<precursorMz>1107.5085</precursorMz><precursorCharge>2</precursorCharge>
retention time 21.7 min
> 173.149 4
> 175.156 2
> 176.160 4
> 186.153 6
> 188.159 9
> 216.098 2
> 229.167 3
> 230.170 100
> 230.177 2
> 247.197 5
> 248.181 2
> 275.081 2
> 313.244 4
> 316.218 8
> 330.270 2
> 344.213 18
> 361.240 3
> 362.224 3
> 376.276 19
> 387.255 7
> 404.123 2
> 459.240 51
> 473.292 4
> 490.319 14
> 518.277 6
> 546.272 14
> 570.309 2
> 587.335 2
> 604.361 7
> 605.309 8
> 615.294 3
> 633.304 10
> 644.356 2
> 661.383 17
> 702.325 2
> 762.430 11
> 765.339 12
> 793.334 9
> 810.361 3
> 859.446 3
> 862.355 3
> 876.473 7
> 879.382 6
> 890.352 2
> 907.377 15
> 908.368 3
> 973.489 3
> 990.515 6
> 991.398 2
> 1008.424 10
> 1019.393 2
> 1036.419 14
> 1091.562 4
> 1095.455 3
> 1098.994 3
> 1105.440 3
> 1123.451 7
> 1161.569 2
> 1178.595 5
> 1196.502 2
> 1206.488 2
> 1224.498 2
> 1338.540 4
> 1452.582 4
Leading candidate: (tmt)-NDSSC(cam)NESTNNTGNNK(tmt)
Match confidence: confident, 99%
Mods: a TMT 6/10/11-plex tag on the N-terminus, carbamidomethylation on C5 and a TMT 6/10/11-plex tag on K16 | Chemical formula: C79[13C]8H142N26[15N]2O37S | Calculated mass: 2213.0020 Da | Intensity explained: 86% | Cleavages seen: 15 of 15 | From protein: ethanolamine-phosphate cytidylyltransferase (PF3D7_1347700, Q8IDM2) | Protein positions: 72-87 | Stretches of unproven order: none
Peak identities:
> 173.149 4 <?>
> 175.156 2 <?>
> 176.160 4 <?>
> 186.153 6 <?>
> 188.159 9 <?>
> 216.098 2 <internal-TN>
> 229.167 3 <?>
> 230.170 100 <cleaved tag>
> 230.177 2 <?>
> 247.197 5 <?>
> 248.181 2 <?>
> 275.081 2 <internal-C(cam)N>
> 313.244 4 <?>
> 316.218 8 <a1>
> 330.270 2 <?>
> 344.213 18 <b1>
> 361.240 3 <?>
> 362.224 3 <?>
> 376.276 19 <y1>
> 387.255 7 <?>
> 404.123 2 <internal-C(cam)NE>
> 459.240 51 <b2>
> 473.292 4 <y2-NH3>
> 490.319 14 <y2>
> 518.277 6 <a3>
> 546.272 14 <b3>
> 570.309 2 <?>
> 587.335 2 <y3-NH3>
> 604.361 7 <y3>
> 605.309 8 <a4>
> 615.294 3 <b4-H2O>
> 633.304 10 <b4>
> 644.356 2 <y4-NH3>
> 661.383 17 <y4>
> 702.325 2 <?>
> 762.430 11 <y5>
> 765.339 12 <a5>
> 793.334 9 <b5>
> 810.361 3 <?>
> 859.446 3 <y6-NH3>
> 862.355 3 <?>
> 876.473 7 <y6>
> 879.382 6 <a6>
> 890.352 2 <b6-NH3>
> 907.377 15 <b6>
> 908.368 3 <?>
> 973.489 3 <y7-NH3>
> 990.515 6 <y7>
> 991.398 2 <?>
> 1008.424 10 <a7>
> 1019.393 2 <b7-NH3>
> 1036.419 14 <b7>
> 1091.562 4 <y8>
> 1095.455 3 <a8>
> 1098.994 3 <prec-NH3^2>
> 1105.440 3 <b8-H2O>
> 1123.451 7 <b8>
> 1161.569 2 <y9-NH3>
> 1178.595 5 <y9>
> 1196.502 2 <a9>
> 1206.488 2 <b9-H2O>
> 1224.498 2 <b9>
> 1338.540 4 <b10>
> 1452.582 4 <b11>

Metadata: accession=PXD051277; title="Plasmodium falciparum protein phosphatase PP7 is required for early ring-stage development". The sample derives from Plasmodium falciparum 3D7. Experimental condition: strain: 3D7 DiCre PP7-HA:loxP; material: schizonts (saponin-lysed parasite pellet); medium: RPMI 1640 with Albumax II in human erythrocytes; extract: SMOAC phosphopeptide enrichment, basic reversed-phase fractionation; tmt channels: vehicle (DMSO) vs rapamycin-induced PP7 disruption, 5 each; fraction: fraction 4. Peptides were produced with trypsin as the protease. Instrument and fragmentation method: Orbitrap Eclipse, HCD.